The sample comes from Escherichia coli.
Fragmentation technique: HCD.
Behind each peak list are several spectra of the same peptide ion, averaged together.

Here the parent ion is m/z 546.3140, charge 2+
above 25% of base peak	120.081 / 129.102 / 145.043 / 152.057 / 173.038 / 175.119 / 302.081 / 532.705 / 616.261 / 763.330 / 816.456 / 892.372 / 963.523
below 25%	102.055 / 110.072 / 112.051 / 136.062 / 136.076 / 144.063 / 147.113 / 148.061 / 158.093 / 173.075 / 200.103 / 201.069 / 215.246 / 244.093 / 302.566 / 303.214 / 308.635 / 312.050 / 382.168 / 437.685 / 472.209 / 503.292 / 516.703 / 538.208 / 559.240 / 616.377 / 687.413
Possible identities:
1. KFEALAEKR (confidence 99%)
Modified residues: none
Intensity explained: 24%
Cleavages seen: 7 of 8
Stretches of unproven order: A6-E7
Annotation: y1 175.119, y2 303.214, y4 503.292, y5 616.377, y6 687.413, y7 816.456, y8 963.523, y1-NH3 158.093, immonium E 102.055, immonium F 120.081